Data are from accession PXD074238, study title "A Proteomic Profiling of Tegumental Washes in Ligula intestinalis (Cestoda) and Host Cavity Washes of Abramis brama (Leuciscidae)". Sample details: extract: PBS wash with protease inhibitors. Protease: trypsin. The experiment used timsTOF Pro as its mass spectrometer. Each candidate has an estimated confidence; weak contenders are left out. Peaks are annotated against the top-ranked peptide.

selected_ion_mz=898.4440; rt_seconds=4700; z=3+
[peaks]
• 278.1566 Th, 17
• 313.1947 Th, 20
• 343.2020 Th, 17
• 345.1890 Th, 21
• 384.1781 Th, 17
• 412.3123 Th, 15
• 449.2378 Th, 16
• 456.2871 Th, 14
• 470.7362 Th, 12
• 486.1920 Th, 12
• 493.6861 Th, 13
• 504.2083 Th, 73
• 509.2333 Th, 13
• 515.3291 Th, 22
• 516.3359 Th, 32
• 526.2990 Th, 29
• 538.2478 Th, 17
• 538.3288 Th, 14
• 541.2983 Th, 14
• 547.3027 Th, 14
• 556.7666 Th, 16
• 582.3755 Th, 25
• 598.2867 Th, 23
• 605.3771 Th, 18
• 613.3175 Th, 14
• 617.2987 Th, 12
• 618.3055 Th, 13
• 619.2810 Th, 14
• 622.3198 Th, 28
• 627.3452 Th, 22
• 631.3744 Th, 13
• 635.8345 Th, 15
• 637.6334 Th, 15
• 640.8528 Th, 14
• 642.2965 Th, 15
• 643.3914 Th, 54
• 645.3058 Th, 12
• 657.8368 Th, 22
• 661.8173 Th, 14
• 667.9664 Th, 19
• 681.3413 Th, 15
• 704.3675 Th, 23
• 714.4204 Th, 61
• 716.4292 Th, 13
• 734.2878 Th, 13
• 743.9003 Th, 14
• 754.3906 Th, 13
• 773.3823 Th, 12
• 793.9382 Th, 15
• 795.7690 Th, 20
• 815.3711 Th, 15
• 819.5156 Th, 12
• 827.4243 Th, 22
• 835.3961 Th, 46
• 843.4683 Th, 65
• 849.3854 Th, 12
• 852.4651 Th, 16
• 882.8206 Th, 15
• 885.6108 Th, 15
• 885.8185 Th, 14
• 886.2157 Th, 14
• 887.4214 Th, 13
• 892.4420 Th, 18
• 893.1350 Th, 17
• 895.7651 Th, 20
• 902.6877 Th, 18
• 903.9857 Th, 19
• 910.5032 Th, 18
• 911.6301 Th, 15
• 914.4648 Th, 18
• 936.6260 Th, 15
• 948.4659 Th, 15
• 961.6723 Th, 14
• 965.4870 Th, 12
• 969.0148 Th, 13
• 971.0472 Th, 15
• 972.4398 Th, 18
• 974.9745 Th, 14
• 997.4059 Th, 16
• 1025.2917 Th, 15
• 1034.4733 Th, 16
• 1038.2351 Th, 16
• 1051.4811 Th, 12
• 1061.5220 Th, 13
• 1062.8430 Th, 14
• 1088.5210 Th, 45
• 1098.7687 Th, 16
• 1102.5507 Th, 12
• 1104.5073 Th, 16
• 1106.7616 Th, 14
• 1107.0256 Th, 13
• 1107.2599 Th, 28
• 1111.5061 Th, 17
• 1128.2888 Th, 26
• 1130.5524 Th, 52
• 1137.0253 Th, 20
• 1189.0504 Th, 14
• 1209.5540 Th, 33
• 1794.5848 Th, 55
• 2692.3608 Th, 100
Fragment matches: y2 at 278.1566 | b5 at 504.2083 | b6 at 617.2987 | y12²⁺ at 661.8173 | y6 at 704.3675 | y15-H2O²⁺ at 773.3823 | y7 at 835.3961 | precursor-H2O³⁺ at 892.4420 | y9-NH3 at 1034.4733 | y9 at 1051.4811 | a11 at 1102.5507 | b11 at 1130.5524 | y11 at 1209.5540
Call: GVMSELTANNLLAGLTGSEMPSELKM (0.90)
Monoisotopic mass: 2692.3122 Da; Mass error: -0.7 ppm; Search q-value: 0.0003; Order taken from the database: G1-E5, T7-L11, L12-G14, T16-G17, S18-E19, P21-L24, K25-M26